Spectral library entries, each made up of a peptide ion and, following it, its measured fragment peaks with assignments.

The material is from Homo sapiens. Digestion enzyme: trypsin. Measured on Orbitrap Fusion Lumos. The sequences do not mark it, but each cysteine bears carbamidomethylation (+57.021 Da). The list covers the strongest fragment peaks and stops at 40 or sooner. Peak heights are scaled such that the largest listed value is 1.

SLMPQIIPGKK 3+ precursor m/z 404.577
115.086=0.09 120.080=0.40 129.102=0.39[y(1)-H2O] 130.086=0.10[y(1)-NH3] 136.075=0.39 147.112=0.15[y(1)] 169.133=0.07 173.128=0.86[a(2)]
175.118=0.26 181.097=0.25 186.124=0.13 198.124=0.07 201.122=0.21[b(2)] 226.118=0.56 274.186=0.11 275.102=0.15
275.207=0.08[y(2)] 283.176=0.34[PGK internal] 285.134=0.15 289.206=0.06 292.129=0.40 301.187=0.09 332.230=0.12[y(3)] 339.202=0.28[PQI internal]
357.159=0.08[MPQ internal] 387.188=0.07 387.272=0.15 398.219=0.24 401.178=0.11 429.282=1.00[y(4)] 440.784=0.26[y(8)^2+] 458.307=0.10
470.243=0.06[LMPQ internal] 482.308=0.10 542.365=0.14[y(5)] 557.278=0.09[b(5)] 587.354=0.07 655.450=0.16[y(6)] 766.477=0.06[y(7)-NH3] 783.502=0.08[y(7)]
Posterior probability: 99%

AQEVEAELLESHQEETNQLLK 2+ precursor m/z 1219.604
175.118=0.20 178.194=0.54 183.076=0.18[b(2)-NH3] 200.102=0.24[b(2)] 260.197=0.30[y(2)] 329.146=0.77[b(3)] 373.280=0.24[y(3)] 428.212=0.20[b(4)]
460.262=0.24 543.246=0.21 615.383=0.25[y(5)] 628.291=0.24[b(6)] 716.421=0.26[y(6)] 757.334=0.23[b(7)] 776.355=0.18 826.346=0.21
870.420=0.45[b(8)] 947.486=0.36 961.432=0.22 1033.980=0.29 1041.495=0.20 1102.565=0.25[y(9)] 1103.589=0.21 1104.611=1.00
1175.619=0.25 1201.617=0.46 1202.596=0.85 1211.072=0.46[precursor-NH3^2+] 1211.596=0.51 1239.627=0.54[y(10)] 1309.643=0.24[y(11)-NH3] 1326.667=0.73[y(11)]
1403.279=0.20 1438.689=0.31[y(12)-NH3] 1455.714=0.53[y(12)] 1456.672=0.28 1568.798=0.36[y(13)] 1681.840=0.26 1682.875=0.35 1882.998=0.32
Posterior probability: 99%

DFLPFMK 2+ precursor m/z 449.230
110.071=0.03 120.080=0.20[F immonium] 129.102=0.05[y(1)-H2O] 130.086=0.04[y(1)-NH3] 136.075=0.03 147.112=0.09[y(1)] 175.086=0.08 175.118=0.02
178.219=0.03 182.454=0.02 183.149=0.02 187.107=0.12 211.141=0.02 217.097=0.04 217.133=0.09[PF-CO internal] 233.163=0.03
235.107=1.00[a(2)] 237.124=0.05 245.128=0.21[PF internal] 261.642=0.02[y(4)^2+] 263.102=0.26[b(2)] 263.159=0.02 278.153=0.22[y(2)] 278.875=0.02
329.145=0.03 358.214=0.03[FLP internal] 376.170=0.07[PFM internal] 385.256=0.04 425.222=0.12[y(3)] 426.217=0.03 456.295=0.06 461.261=0.02
489.253=0.04[LPFM internal] 520.051=0.02 522.275=0.51[y(4)] 617.347=0.03 632.933=0.02 635.361=0.18[y(5)] 683.423=0.09 684.416=0.03
Posterior probability: 99%